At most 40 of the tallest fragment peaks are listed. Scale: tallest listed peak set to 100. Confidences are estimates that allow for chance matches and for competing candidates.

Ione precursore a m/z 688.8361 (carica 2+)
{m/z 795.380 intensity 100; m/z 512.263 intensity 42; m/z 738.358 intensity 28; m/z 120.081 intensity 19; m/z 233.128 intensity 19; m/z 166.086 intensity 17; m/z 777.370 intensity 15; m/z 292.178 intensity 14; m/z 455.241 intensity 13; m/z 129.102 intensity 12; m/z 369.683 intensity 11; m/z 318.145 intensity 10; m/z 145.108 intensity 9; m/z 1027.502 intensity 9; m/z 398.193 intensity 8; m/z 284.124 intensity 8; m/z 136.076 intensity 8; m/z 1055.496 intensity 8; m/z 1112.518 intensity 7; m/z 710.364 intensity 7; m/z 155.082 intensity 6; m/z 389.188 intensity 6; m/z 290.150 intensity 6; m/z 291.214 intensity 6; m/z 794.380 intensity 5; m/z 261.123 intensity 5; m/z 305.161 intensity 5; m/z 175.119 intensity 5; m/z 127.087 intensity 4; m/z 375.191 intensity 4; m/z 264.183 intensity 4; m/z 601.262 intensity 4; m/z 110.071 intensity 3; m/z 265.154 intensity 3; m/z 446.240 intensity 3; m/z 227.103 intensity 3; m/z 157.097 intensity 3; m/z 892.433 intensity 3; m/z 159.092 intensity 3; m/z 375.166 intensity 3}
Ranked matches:
#1 (itraq4)-FYGPEGPYGVF (99%)
Modified residues: an iTRAQ 4-plex tag on the N-terminus
Molecular formula: C66[13C]3H89N12[15N]O17
Theoretical neutral mass: 1375.6570 Da
Precursor mass error: +0.4 ppm
Intensity explained: 85%
Cleavages seen: 9 of 10
Species: Mus musculus
Measured neutral mass: 1375.658 Da
Termini: one end was not made by the enzyme
Order taken from the database: P4-E5
Peak labels: 795.38 is b6, 512.26 is b3, 738.36 is b5, 120.08 is imm. F, 233.13 is int(PY-CO), 166.09 is y1, 777.37 is b6-H2O, 292.18 is b1, 455.24 is b2, 129.10 is int(GV-CO), 318.15 is int(YGP), 145.11 is whole tag, 1027.50 is a8, 284.12 is int(GPE), 136.08 is imm. Y, 1055.50 is b8, 1112.52 is b9, 710.36 is a5, 155.08 is int(GP), 261.12 is int(PY), 127.09 is int(GP-CO), 264.18 is a1, 601.26 is int(PEGPYG), 265.15 is y2, 227.10 is int(PE), 157.10 is int(GV), 892.43 is b7, 375.17 is int(GPYG)

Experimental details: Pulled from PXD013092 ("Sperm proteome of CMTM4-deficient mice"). Species sampled: Mus musculus. The sample: material: sperm; itraq mix: Cmtm4 knockout and wild type. Digest: trypsin. Measurements were performed with Q Exactive as the instrument.